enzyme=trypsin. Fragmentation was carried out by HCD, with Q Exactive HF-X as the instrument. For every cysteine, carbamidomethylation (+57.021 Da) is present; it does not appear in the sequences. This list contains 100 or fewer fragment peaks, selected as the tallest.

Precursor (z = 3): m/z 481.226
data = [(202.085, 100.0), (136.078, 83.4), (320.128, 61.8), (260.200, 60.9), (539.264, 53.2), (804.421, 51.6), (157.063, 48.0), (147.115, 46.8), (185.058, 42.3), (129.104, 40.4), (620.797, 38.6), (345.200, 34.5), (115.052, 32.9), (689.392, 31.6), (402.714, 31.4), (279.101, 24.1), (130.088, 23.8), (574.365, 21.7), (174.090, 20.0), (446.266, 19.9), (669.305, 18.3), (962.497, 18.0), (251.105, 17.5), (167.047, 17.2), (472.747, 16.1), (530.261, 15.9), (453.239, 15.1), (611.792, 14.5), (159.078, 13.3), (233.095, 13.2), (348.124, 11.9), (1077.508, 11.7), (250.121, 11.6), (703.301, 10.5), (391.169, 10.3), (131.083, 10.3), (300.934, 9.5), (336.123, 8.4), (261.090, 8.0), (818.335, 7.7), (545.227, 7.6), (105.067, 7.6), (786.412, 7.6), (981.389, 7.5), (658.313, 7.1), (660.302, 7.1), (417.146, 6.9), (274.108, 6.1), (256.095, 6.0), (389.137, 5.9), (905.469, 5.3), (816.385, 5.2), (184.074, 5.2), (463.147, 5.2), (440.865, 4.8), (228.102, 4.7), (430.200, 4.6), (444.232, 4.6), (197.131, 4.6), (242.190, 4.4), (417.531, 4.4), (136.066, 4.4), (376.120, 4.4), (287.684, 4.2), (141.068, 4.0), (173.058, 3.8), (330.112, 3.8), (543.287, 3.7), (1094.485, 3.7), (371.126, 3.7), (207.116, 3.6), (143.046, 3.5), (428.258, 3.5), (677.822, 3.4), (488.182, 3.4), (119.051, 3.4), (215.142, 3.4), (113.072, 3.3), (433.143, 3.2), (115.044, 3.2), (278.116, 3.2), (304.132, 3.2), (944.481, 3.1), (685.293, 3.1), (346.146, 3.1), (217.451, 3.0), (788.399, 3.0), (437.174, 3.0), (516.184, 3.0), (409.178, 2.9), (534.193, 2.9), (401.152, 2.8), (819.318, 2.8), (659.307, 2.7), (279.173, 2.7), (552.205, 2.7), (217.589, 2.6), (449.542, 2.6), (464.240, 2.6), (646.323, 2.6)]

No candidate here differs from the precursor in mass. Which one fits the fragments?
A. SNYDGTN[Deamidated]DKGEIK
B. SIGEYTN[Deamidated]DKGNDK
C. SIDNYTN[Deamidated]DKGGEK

Best fit: A
b and y ions that find a matching peak: 16 for A, 2 for B and 3 for C.

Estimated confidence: 0.99
Explained peaks:
147.12 y1
260.20 y2
446.27 y4
574.37 y5
287.68 y5(2+)
689.39 y6
345.20 y6(2+)
804.42 y7
402.71 y7(2+)
905.47 y8
453.24 y8(2+)
962.50 y9
539.26 y10(2+)
620.80 y11(2+)
677.82 y12(2+)
202.09 b2
129.10 y1-18
130.09 y1-17
242.19 y2-18
428.26 y4-18
279.17 y5-17(2+)
786.41 y7-18
444.23 y8-18(2+)
944.48 y9-18
472.75 y9-18(2+)
530.26 y10-18(2+)
611.79 y11-18(2+)
669.31 y12-17(2+)
184.07 b2-18
185.06 b2-17
348.12 b3-17
463.15 b4-17
174.09 a2
131.08 internal-GT-28
141.07 internal-GT-18
159.08 internal-GT
173.06 internal-DG
250.12 internal-NY-28
251.11 internal-YD-28
256.10 internal-DGT-18
274.11 internal-DGT
278.12 internal-NY
279.10 internal-YD
336.12 internal-YDG
389.14 internal-DGTN[Deamidated]
430.20 internal-DKGE
437.17 internal-YDGT
136.08 Imm-Y